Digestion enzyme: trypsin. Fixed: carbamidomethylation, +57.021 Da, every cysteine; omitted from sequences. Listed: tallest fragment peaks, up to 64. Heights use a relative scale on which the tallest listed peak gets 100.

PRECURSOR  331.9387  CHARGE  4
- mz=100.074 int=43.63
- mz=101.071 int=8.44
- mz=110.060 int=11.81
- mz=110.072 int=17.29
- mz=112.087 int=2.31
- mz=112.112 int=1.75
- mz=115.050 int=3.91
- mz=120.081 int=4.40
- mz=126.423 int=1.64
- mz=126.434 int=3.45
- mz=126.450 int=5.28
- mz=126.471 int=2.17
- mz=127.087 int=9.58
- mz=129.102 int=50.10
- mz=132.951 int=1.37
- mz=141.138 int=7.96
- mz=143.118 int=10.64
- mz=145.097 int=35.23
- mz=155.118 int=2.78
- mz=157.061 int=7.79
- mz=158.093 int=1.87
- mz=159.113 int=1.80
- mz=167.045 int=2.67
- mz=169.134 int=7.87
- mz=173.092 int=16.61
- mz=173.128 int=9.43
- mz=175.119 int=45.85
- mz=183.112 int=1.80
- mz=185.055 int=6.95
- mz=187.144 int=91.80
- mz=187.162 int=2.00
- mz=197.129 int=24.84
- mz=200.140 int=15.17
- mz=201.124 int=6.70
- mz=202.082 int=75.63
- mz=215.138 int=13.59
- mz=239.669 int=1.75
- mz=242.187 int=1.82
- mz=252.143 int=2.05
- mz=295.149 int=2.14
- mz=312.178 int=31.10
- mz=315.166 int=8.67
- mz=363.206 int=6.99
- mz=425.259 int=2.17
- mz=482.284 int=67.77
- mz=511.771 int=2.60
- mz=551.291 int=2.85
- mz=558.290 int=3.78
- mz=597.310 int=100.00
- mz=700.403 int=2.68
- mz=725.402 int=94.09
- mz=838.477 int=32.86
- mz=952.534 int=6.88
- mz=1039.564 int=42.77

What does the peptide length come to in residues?
Peptide length = 12 residues.

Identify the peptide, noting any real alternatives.
ATLSNIKDGIHR
Certainty: almost certain

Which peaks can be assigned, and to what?
597.310 y5 | 725.402 y6 | 187.144 internal TL-CO | 202.082 internal SN | 482.284 y4 | 175.119 y1 | 1039.564 y9 | 145.097 a2 | 312.178 y2 | 197.129 internal TL-H2O | 110.072 Imm-H | 173.092 b2 | 215.138 internal TL | 173.128 internal LS-CO | 315.166 internal LSN | 363.206 y6^2+ | 952.534 y8 | 201.124 internal LS | 511.771 y9-NH3^2+ | 112.087 Imm-R-NH3 | 425.259 y3 | 295.149 y2-NH3 | 158.093 y1-NH3 | 242.187 internal IK | 183.112 internal LS-H2O

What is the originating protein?
alpha-1,3-glucan synthase (SMACR_05986, A0A8S8ZUS7), residues 797 to 808.

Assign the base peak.
Peak m/z 597.310 -> y5: the last 5 residues (DGIHR), charge 1+.